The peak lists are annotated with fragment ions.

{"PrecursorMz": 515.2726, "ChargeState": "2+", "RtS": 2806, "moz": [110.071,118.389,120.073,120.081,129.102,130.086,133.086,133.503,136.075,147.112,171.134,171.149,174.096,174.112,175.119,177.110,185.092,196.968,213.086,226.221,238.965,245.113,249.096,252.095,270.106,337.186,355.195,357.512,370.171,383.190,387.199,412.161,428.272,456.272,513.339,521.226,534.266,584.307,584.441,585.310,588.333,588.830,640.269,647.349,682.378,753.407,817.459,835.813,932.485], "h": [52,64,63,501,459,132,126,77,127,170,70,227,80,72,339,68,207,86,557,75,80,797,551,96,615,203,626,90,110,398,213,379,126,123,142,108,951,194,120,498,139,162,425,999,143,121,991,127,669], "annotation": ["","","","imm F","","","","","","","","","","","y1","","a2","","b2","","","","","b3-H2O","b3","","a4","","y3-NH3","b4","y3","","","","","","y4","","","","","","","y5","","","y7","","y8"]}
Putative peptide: PDGLIFPDR
Estimated probability: 0.99
Formula: C47H72N12O14 | Mass error: +1.5 ppm | Share of listed intensity explained: 53% | Bonds covered: 7 of 8 | Taxon: Homo sapiens | Order taken from the database: P7-D8

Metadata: Sampled organism(s): Homo sapiens. Fragmentation method: HCD.